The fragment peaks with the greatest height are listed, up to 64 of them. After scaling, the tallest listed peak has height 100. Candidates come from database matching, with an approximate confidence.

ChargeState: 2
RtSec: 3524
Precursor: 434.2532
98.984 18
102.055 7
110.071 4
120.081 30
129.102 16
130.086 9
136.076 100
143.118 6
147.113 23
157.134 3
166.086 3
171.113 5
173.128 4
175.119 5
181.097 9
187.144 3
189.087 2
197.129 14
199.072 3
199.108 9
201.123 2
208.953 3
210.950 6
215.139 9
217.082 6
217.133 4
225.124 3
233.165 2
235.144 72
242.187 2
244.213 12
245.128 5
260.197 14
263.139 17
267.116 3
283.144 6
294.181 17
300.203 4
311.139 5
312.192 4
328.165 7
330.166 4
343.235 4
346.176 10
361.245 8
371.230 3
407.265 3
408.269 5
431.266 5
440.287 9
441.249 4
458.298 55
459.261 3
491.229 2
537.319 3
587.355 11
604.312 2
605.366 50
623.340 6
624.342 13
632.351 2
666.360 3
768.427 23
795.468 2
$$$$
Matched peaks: [(120.08, "immonium F"), (129.10, "y1-H2O"), (130.09, "y1-NH3"), (136.08, "immonium Y"), (147.11, "y1"), (171.11, "PT-CO internal"), (181.10, "PT-H2O internal"), (187.14, "TI-CO internal"), (197.13, "TI-H2O internal"), (199.11, "PT internal"), (215.14, "TI internal"), (235.14, "a2"), (242.19, "y2-H2O"), (245.13, "b2-H2O"), (260.20, "y2"), (263.14, "b2"), (283.14, "YF-CO internal"), (294.18, "y5-H2O^2+"), (311.14, "YF internal"), (312.19, "PTI internal"), (328.17, "FPT-H2O internal"), (343.24, "y3-H2O"), (346.18, "FPT internal"), (361.25, "y3"), (440.29, "y4-H2O"), (458.30, "y4"), (459.26, "FPTI internal"), (587.36, "y5-H2O"), (605.37, "y5"), (768.43, "y6")]
Putative peptide: VYFPTIK - near certain
Molecular formula: C44H66N8O10; Theoretical neutral mass: 866.4902 Da; Precursor mass error: +1.9 ppm; Matched intensity: 77%; Bonds covered: 6 of 6; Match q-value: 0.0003; Neutral mass: 866.492 Da; Stretches of unproven order: none

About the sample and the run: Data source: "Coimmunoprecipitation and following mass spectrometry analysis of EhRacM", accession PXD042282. The sample was taken from Entamoeba histolytica HM-1:IMSS. Conditions of this sample: strain: HM-1:IMSS; material: trophozoites; genotype: HA-EhRacM overexpression; treatment: DSP crosslinking; medium: BIS medium; extract: anti-HA co-immunoprecipitation eluate. Digested with trypsin. For these measurements the instrument was Orbitrap Fusion Lumos.